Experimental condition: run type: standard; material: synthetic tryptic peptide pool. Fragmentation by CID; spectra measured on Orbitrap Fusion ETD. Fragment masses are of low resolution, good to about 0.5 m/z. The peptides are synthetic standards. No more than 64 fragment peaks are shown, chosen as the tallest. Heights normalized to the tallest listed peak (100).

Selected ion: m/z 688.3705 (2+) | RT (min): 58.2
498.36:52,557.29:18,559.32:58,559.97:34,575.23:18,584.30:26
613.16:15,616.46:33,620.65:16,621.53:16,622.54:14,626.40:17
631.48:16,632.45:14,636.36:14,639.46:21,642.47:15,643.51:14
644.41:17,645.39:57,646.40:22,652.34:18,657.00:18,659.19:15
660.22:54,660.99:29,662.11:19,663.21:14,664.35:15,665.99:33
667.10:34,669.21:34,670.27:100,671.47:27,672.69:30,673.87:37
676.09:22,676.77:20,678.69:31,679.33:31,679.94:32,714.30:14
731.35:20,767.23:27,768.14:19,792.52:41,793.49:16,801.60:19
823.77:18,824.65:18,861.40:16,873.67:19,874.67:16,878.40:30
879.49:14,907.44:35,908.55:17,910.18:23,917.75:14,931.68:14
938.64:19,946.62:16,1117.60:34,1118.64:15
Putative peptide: SGNPLDFFPILR
Confidence in the match: secure
Modifications: none | Molecular formula: C65H98N16O17 | Calculated mass: 1374.7296 Da | Error: -2.3 ppm | Bonds covered: 6 of 11 | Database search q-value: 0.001 | Neutral mass: 1374.726 Da
Fragment annotation:
498.36:52 [y4],557.29:18 [unassigned],559.32:58 [y9^2],559.97:34 [unassigned],575.23:18 [unassigned],584.30:26 [b6]
613.16:15 [unassigned],616.46:33 [y10^2],620.65:16 [unassigned],621.53:16 [unassigned],622.54:14 [unassigned],626.40:17 [unassigned]
631.48:16 [unassigned],632.45:14 [unassigned],636.36:14 [unassigned],639.46:21 [unassigned],642.47:15 [unassigned],643.51:14 [unassigned]
644.41:17 [unassigned],645.39:57 [y5],646.40:22 [y5 13C],652.34:18 [unassigned],657.00:18 [unassigned],659.19:15 [unassigned]
660.22:54 [unassigned],660.99:29 [unassigned],662.11:19 [unassigned],663.21:14 [unassigned],664.35:15 [unassigned],665.99:33 [unassigned]
667.10:34 [unassigned],669.21:34 [unassigned],670.27:100 [unassigned],671.47:27 [unassigned],672.69:30 [unassigned],673.87:37 [unassigned]
676.09:22 [unassigned],676.77:20 [unassigned],678.69:31 [unassigned],679.33:31 [precursor-H2O^2],679.94:32 [unassigned],714.30:14 [b7-NH3]
731.35:20 [b7],767.23:27 [unassigned],768.14:19 [unassigned],792.52:41 [y6],793.49:16 [y6 13C],801.60:19 [unassigned]
823.77:18 [unassigned],824.65:18 [unassigned],861.40:16 [b8-NH3],873.67:19 [unassigned],874.67:16 [unassigned],878.40:30 [b8]
879.49:14 [b8 13C],907.44:35 [y7],908.55:17 [y7 13C],910.18:23 [unassigned],917.75:14 [unassigned],931.68:14 [unassigned]
938.64:19 [unassigned],946.62:16 [unassigned],1117.60:34 [y9],1118.64:15 [y9 13C]